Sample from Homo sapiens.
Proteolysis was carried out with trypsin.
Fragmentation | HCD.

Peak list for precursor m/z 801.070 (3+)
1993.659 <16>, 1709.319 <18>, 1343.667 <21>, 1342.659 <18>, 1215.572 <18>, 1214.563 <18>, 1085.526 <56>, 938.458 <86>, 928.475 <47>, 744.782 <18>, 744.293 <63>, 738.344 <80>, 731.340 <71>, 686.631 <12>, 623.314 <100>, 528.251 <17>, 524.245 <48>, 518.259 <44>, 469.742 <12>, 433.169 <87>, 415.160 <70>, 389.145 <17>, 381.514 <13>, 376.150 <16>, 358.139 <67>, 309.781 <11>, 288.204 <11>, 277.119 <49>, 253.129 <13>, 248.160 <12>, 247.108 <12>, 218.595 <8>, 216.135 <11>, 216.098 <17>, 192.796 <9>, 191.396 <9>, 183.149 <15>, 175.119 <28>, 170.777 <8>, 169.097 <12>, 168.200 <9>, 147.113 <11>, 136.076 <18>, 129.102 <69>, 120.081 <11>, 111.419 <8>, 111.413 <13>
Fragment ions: y5 = 623.314, b4 = 433.169, y8 = 938.458, y6 = 738.344, b7 = 731.340, b4-H2O = 415.160, b3-H2O = 358.139, y9 = 1085.526, EF internal = 277.119, y4 = 524.245, y16(2+) = 928.475, y1 = 175.119, y11 13C = 1343.667, immonium Y = 136.076, y10 13C = 1215.572, y11 = 1342.659, y10 = 1214.563, b5-H2O = 528.251, b3 = 376.150, a2 = 247.108, SK internal = 216.135, immonium F = 120.081
Peptide: (-17.03)-QYTGINAISKKEFSIDVGYER, probability 99%
Modified residues: cyclisation to pyroglutamate on the N-terminus | Bond coverage: 12 of 20 | Source protein: Actin-related protein 3 (ACTR3, P61158) | Location: 255-275 | Taxon: Homo sapiens